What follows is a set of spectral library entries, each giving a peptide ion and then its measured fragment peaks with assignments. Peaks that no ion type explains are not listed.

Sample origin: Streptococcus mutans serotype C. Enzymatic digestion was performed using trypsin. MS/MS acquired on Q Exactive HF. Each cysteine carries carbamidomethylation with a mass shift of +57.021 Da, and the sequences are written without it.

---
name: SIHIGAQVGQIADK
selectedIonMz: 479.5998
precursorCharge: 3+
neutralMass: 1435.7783
mz: [110.072, 129.067, 129.102, 147.113, 186.087, 262.140, 333.177, 338.182, 446.258, 508.287, 579.322, 631.341, 707.379, 730.406]
intensity: [16.5, 15.1, 25.2, 21.9, 28.2, 22.8, 51.5, 52.0, 17.8, 18.2, 23.2, 100.0, 57.2, 19.9]
annotation: ["imm H", "int. GA", "y1-H2O", "y1", "int. GQ", "y2", "y3", "b3", "y4", "b5", "b6", "y6", "b7", "y7"]
ID confidence: 99%

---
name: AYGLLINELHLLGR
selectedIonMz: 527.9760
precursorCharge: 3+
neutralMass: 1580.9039
mz: [110.072, 136.076, 175.119, 207.113, 232.142, 235.108, 284.197, 292.129, 458.309, 476.273, 554.293, 595.368, 708.452, 837.489, 951.535, 1064.618]
intensity: [19.9, 100.0, 9.8, 70.5, 9.1, 26.7, 22.9, 26.4, 20.3, 24.6, 46.2, 39.1, 20.7, 9.7, 57.5, 32.3]
annotation: ["imm H", "imm Y", "y1", "a2", "y2", "b2", "int. GLL", "b3", "y4", "y8^2+", "b10-NH3^2+", "y5", "y6", "y7", "y8", "y9"]
ID confidence: 99%

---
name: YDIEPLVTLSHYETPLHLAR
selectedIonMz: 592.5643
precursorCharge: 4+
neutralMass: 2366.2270
mz: [175.119, 251.102, 279.098, 359.241, 618.832, 662.349, 706.433, 769.407, 807.479, 818.936, 924.007, 936.528, 1099.584, 1323.681]
intensity: [37.1, 48.7, 72.2, 17.3, 13.8, 14.7, 71.4, 64.6, 52.9, 39.9, 14.0, 60.3, 100.0, 32.3]
annotation: ["y1", "a2", "b2", "y3", "y10^2+", "y11^2+", "y6", "y13^2+", "y7", "y14^2+", "y16^2+", "y8", "y9", "y11"]
ID confidence: 99%